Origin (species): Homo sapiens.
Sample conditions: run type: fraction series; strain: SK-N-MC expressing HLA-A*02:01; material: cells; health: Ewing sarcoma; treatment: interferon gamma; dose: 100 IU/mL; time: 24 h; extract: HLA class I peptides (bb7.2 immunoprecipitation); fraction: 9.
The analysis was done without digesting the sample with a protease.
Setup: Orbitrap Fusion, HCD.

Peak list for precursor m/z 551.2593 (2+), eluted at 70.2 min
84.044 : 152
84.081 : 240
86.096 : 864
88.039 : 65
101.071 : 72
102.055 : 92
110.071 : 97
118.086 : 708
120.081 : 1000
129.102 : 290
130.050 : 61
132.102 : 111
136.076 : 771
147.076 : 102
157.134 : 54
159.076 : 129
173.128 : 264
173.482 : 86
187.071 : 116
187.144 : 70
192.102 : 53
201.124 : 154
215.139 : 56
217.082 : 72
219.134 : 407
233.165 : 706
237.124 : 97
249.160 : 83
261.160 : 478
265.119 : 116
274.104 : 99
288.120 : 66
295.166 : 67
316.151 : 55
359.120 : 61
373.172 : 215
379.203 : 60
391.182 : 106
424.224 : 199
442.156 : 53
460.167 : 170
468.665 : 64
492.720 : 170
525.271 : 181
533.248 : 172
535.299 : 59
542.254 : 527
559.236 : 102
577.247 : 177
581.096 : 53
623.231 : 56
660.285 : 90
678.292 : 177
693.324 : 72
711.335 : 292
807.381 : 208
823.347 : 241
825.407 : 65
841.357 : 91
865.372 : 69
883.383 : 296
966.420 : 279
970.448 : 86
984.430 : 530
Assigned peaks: 118.086: y1 +V, 219.134: y2 +T, 391.182: y4 +GD, 577.247: y6 +GE, 678.292: y7 +T, 841.357: y8 +Y, 261.160: b2 +FL, 424.224: b3 +Y, 525.271: b4 +T, 711.335: b6 +GE, 883.383: b8 +GD, 984.430: b9 +T, 201.124: y2-H2O, 316.151: y3-H2O, 373.172: y4-H2O, 559.236: y6-H2O, 660.285: y7-H2O, 823.347: y8-H2O, 693.324: b6-H2O, 865.372: b8-H2O, 966.420: b9-H2O, 233.165: a2, 542.254: prec-H2O++, 159.076: internal-TG, 187.071: internal-GE, 217.082: internal-DT, 237.124: internal-YT-CO, 265.119: internal-YT, 274.104: internal-GDT, 288.120: internal-TGE, 359.120: internal-GEGD, 84.044: imm E-H2O, 86.096: imm L/I, 88.039: imm D, 102.055: imm E, 120.081: imm F, 136.076: imm Y
Peptide matches:
* FLYTGEGDTV 99%
Modified residues: none; Monoisotopic mass: 1100.5026 Da; Error: +1.3 ppm; Share of listed intensity explained: 77%; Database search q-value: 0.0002; Taxon: Homo sapiens